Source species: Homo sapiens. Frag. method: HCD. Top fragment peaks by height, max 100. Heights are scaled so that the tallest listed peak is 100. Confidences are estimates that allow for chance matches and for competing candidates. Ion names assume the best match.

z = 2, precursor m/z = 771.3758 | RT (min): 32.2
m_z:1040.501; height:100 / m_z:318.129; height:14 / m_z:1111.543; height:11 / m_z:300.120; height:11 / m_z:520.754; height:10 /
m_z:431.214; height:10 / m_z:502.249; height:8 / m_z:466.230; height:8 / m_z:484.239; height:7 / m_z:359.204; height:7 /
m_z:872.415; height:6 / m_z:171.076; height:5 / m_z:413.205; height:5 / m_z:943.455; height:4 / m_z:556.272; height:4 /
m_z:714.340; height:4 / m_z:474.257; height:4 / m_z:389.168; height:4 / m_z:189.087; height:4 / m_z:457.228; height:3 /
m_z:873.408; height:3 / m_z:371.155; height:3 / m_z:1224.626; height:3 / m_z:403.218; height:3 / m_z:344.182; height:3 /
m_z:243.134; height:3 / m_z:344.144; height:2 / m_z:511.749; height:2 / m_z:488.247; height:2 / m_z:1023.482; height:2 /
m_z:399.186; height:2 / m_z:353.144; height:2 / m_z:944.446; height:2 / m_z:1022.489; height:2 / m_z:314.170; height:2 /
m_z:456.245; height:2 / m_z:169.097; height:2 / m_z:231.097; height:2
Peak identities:
- 359.204: y3+ +PSR
- 488.247: y4+ +E
- 714.340: y6+ +PE
- 872.415: y8+ +TG
- 943.455: y9+ +A
- 1040.501: y10+ +P
- 520.754: y10++
- 1111.543: y11+ +A
- 556.272: y11++
- 1224.626: y12+ +L
- 189.087: b2+ +ST
- 318.129: b3+ +E
- 431.214: b4+ +L
- 502.249: b5+ +A
- 1022.489: y10-H2O+
- 1023.482: y10-NH3+
- 511.749: y10-H2O++
- 171.076: b2-H2O+
- 300.120: b3-H2O+
- 413.205: b4-H2O+
- 484.239: b5-H2O+
- 403.218: a4+
- 474.257: a5+
- 169.097: internal AP
- 231.097: internal TE
- 243.134: internal EL
- 314.170: internal ELA
- 344.182: internal TEL
Proposed sequence: STELAPATGPEEPSR
Match confidence: very strong
Alternative assignments: none
Mods: none
Formula: C64H104N18O26
Calculated mass: 1540.7369 Da
Precursor mass error: +0.1 ppm
Explained intensity: 89%
Bonds covered: 9 of 14
Source protein: Prickle planar cell polarity protein 3 (PRICKLE3, O43900)
Position in protein: 413-427
Organism: Homo sapiens
Order not fixed by the main ion series: S1-T2, T8-G9, P10-E11, P13-R15